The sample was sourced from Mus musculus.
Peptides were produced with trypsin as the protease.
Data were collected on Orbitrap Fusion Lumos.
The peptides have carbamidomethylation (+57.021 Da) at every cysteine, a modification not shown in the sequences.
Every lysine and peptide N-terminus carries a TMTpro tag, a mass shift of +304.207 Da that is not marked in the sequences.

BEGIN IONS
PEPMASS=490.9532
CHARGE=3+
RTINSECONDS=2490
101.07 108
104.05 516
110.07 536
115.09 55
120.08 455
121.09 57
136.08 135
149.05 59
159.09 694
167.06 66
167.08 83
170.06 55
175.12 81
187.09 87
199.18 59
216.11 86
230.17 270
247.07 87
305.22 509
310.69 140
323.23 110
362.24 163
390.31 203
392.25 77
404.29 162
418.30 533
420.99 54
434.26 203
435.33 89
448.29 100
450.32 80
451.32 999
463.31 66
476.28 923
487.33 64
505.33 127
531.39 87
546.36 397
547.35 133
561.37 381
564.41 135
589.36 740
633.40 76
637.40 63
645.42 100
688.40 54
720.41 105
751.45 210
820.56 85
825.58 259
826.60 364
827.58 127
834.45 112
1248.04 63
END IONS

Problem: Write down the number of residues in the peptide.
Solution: The peptide has 8 residues.

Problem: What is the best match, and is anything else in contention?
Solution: GNLMGGWK, high, 99%

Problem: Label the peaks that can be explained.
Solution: y1 451.32; b2 476.28; b3 589.36; immonium W 159.09; immonium M 104.05; tag ion 305.22; a3 561.37; y4 751.45; b1 362.24; y2-NH3++ 310.69; b6 834.45; b4 720.41; a2 448.29